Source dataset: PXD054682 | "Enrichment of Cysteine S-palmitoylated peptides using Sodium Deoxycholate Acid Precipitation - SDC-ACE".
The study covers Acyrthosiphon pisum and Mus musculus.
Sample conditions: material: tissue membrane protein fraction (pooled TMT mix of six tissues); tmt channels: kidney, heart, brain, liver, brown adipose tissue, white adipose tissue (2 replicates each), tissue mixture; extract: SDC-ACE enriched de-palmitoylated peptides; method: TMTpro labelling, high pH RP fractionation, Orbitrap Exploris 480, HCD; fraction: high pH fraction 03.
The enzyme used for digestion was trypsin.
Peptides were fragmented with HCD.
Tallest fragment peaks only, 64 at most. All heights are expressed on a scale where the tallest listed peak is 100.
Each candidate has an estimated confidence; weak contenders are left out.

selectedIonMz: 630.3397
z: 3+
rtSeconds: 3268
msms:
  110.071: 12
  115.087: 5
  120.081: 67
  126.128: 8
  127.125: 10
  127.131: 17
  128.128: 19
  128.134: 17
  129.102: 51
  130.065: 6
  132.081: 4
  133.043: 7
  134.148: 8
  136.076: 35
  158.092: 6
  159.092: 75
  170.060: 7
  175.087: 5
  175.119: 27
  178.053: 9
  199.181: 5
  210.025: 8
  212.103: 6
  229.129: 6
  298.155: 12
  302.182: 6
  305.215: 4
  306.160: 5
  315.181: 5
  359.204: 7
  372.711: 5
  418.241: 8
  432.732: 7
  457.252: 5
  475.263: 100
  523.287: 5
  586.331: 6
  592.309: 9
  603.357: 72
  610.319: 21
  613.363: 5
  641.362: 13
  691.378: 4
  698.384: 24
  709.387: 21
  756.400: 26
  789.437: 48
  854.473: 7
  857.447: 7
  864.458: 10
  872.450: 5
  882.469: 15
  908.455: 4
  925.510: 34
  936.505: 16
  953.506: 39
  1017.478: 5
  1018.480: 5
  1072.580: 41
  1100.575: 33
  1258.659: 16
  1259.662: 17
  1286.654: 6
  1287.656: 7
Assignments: y1 at 175.119; y4 at 418.241; y5 at 475.263; y6 at 603.357; y6(2+) at 302.182; y7 at 789.437; y8 at 936.505; b5 at 641.362; b6 at 698.384; b8 at 882.469; b9 at 953.506; b10 at 1100.575; b11 at 1286.654; y1-17 at 158.092; y2-17 at 229.129; y5-18 at 457.252; y6-17 at 586.331; b8-18 at 864.458; b8-18(2+) at 432.732; a2 at 199.181; a5 at 613.363; a8 at 854.473; a9 at 925.510; a10 at 1072.580; a11 at 1258.659; internal WK at 315.181; imm. F at 120.081; imm. W at 159.092; a11 M+1 at 1259.662; b11 M+1 at 1287.656
ID: ILREEGPSAFWKGTAAR [0.99]
Modified residues: none; Elemental formula: C85H133N25O24; Precursor error: +0.9 ppm; Explained intensity: 66%; Backbone bonds with an ion: 9 of 16; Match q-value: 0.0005; Protein match: Electrogenic aspartate/glutamate antiporter SLC25A12, mitochondrial (Slc25a12, Q8BH59); Position in protein: 567-583; Neutral mass: 1887.997 Da